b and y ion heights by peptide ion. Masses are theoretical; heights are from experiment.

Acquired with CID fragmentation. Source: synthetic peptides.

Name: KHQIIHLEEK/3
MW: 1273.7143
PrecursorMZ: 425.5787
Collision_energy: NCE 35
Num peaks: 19
147.113 3 y1
203.103 1 y3++
266.161 3 b2
276.155 6 y2
310.698 3 b5++
328.174 2 y5++
379.227 6 b6++
384.716 2 y6++
405.198 4 y3
435.769 3 b7++
500.290 22 b8++
505.287 5 y8++
507.304 1 b4
518.282 4 y4
564.812 11 b9++
573.817 100 y9++
655.341 3 y5
768.425 1 y6
881.509 2 y7

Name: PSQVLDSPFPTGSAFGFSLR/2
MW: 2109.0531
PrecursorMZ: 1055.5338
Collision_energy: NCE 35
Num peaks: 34
313.151 4 b3
375.235 8 y3
412.219 13 b4
522.303 3 y4
525.303 14 b5
579.325 15 y5
640.330 34 b6
692.356 5 y13++
726.393 17 y6
727.362 24 b7
797.430 11 y7
824.415 2 b8
884.462 8 y8
899.462 2 y17++
941.484 19 y9
963.491 5 y18++
971.483 30 b9
1007.007 2 y19++
1042.532 3 y10
1139.584 95 y11
1169.584 6 b11
1226.605 2 b12
1286.653 9 y12
1313.637 3 b13
1383.706 100 y13
1384.674 86 b14
1470.738 77 y14
1531.743 6 b15
1585.765 35 y15
1588.764 2 b16
1698.849 19 y16
1735.833 5 b17
1797.917 5 y17
1935.949 2 b19

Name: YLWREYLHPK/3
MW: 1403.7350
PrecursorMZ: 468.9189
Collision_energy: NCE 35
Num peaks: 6
244.166 2 y2
277.155 6 b2
494.309 2 y4
564.801 100 y8++
581.296 2 b8++
621.343 9 y9++

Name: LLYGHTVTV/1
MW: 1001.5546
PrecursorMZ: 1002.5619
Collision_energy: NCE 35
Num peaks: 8
556.309 16 y5
584.319 21 b5
613.330 7 y6
685.367 42 b6
776.394 23 y7
784.435 100 b7
885.483 52 b8
889.478 1 y8

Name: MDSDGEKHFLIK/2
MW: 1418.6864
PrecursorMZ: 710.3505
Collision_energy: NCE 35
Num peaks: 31
247.075 7 b2
260.197 9 y2
334.107 3 b3
373.281 4 y3
382.150 2 b7++
393.255 2 y6++
449.134 11 b4
450.679 4 b8++
457.777 2 y7++
486.287 12 y8++
506.155 2 b5
520.349 13 y4
524.214 5 b9++
543.801 6 y9++
580.756 46 b10++
587.317 100 y10++
635.198 11 b6
637.298 34 b11++
644.830 9 y11++
657.408 35 y5
763.293 5 b7
785.503 16 y6
900.352 2 b8
914.546 10 y7
971.567 28 y8
1047.420 7 b9
1086.594 2 y9
1160.504 18 b10
1173.626 6 y10
1273.588 25 b11
1288.653 2 y11

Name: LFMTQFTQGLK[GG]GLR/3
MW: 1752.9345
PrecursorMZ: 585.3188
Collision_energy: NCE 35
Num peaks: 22
175.119 1 y1
261.160 20 b2
294.185 1 y4++
345.224 8 y3
350.727 1 y5++
379.238 4 y6++
392.200 3 b3
443.267 3 y7++
493.248 7 b4
493.791 8 y8++
567.325 9 y9++
621.307 2 b5
631.354 7 y10++
681.878 25 y11++
705.366 1 b11++
747.398 100 y12++
757.468 6 y6
768.375 2 b6
820.932 9 y13++
885.526 1 y7
997.481 1 b8
1054.503 1 b9

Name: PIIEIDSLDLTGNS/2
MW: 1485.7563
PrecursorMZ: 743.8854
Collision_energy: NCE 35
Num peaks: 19
277.114 8 y3
324.228 10 b3
378.162 22 y4
453.271 17 b4
491.246 13 y5
566.355 41 b5
606.273 100 y6
681.382 32 b6
719.357 10 y7
768.414 14 b7
806.389 14 y8
881.498 56 b8
921.416 33 y9
996.525 38 b9
1034.500 10 y10
1109.609 70 b10
1163.543 14 y11
1210.656 46 b11
1267.678 16 b12

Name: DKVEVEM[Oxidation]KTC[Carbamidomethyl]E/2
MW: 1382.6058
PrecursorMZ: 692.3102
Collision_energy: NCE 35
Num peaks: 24
244.129 16 b2
308.091 34 y2
343.198 35 b3
409.139 16 y3
424.197 2 b7++
456.694 5 y7++
472.240 28 b4
488.244 3 b8++
521.215 2 y8++
537.234 32 y4
538.768 13 b9++
570.749 2 y9++
571.309 46 b5
618.784 58 b10++
634.797 79 y10++
700.351 24 b6
813.312 74 y6
847.387 14 b7
912.380 79 y7
975.482 36 b8
1041.423 100 y8
1076.529 45 b9
1140.491 64 y9
1236.560 1 b10

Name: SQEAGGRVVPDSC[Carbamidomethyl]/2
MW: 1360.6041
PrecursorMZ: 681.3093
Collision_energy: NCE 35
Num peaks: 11
266.081 3 y2
478.160 75 y4
577.229 4 y5
592.289 6 b12++
785.390 4 b8
884.458 100 b9
946.441 2 y9
1017.478 2 y10
1096.538 2 b11
1146.521 2 y11
1183.570 4 b12

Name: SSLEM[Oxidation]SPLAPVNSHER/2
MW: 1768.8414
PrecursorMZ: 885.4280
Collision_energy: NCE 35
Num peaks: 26
304.162 1 y2
417.198 2 b4
441.220 2 y3
528.253 7 y4
560.299 2 y10++
564.233 2 b5
603.815 2 y11++
642.295 8 y5
651.265 3 b6
677.333 5 y12++
733.851 1 b14++
741.364 6 y6
798.372 8 b15++
838.417 100 y7
841.912 3 y15++
861.402 6 b8
909.454 26 y8
932.439 13 b9
1022.538 4 y9
1119.591 47 y10
1128.561 2 b11
1206.623 18 y11
1242.604 2 b12
1353.658 3 y12
1466.694 2 b14
1595.737 3 b15

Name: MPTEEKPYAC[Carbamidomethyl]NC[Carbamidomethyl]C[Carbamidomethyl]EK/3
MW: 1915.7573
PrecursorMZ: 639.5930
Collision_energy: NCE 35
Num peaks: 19
229.101 2 b2
330.148 1 b3
436.186 3 y3
459.191 1 b4
524.244 2 b9++
588.233 1 b5
596.217 100 y4
601.225 3 y9++
604.260 1 b10++
665.273 4 y10++
710.260 4 y5
729.794 16 y11++
794.315 7 y12++
844.839 48 y13++
870.290 4 y6
885.833 4 b14++
893.366 70 y14++
941.327 2 y7
1201.443 6 y9

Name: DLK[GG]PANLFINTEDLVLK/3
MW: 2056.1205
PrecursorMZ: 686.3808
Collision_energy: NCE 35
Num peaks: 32
229.118 4 b2
260.197 7 y2
359.265 6 y3
409.237 2 y7++
433.740 9 b7++
466.258 5 y8++
471.256 100 b3
472.349 28 y4
507.274 40 b8++
522.800 20 y9++
563.816 32 b9++
587.376 18 y5
596.335 16 y10++
620.838 14 b10++
639.346 8 b5
652.877 4 y11++
671.362 8 b11++
716.419 25 y6
735.883 3 b12++
753.389 8 b6
793.943 82 y14++
817.467 23 y7
849.938 6 b14++
866.473 20 b7
899.473 20 b15++
915.012 43 y15++
931.509 59 y8
956.015 7 b16++
1013.541 25 b8
1044.594 29 y9
1126.625 8 b9
1191.662 6 y10